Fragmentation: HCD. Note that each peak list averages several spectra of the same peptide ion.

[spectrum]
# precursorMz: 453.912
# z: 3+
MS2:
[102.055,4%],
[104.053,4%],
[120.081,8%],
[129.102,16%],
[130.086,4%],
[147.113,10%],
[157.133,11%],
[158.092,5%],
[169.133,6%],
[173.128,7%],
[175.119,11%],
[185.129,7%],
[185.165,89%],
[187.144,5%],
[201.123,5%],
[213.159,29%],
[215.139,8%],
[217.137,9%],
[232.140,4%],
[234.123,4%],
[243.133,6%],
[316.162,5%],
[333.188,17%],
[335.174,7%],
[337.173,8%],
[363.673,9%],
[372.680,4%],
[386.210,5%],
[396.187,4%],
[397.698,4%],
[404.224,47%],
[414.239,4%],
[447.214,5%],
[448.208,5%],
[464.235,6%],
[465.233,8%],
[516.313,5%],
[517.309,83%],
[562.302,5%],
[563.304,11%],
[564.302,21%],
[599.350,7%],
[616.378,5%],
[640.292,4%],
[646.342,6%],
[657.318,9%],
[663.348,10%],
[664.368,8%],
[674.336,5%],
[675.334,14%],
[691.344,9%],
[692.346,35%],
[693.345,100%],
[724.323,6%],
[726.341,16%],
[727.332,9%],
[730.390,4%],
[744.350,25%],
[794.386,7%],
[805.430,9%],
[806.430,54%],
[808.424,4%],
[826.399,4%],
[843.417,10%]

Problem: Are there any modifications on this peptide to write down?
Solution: No reportable modification.

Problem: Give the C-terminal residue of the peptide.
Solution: Arginine [R].

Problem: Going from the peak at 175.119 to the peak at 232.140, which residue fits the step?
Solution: Here the gap is 57.021, a match for glycine (G) with its residue mass of 57.021.

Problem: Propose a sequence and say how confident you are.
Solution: KGDIENSVLATGR
Certainty: very high

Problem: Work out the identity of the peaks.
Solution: 175.119 y1 | 232.140 y2 | 333.188 y3 | 404.224 y4 | 517.309 y5 | 616.378 y6 | 414.239 b4 | 657.318 b6 | 744.350 b7 | 372.680 b7(2+) | 843.417 b8 | 158.092 y1-NH3 | 316.162 y3-NH3 | 386.210 y4-H2O | 599.350 y6-NH3 | 465.233 y9-NH3(2+) | 640.292 b6-NH3 | 726.341 b7-H2O | 727.332 b7-NH3 | 363.673 b7-H2O(2+) | 826.399 b8-NH3 | 102.055 immonium E

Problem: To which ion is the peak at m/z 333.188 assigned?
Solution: The m/z 333.188 peak is y3, meaning the last 3 residues (TGR), charge 1+.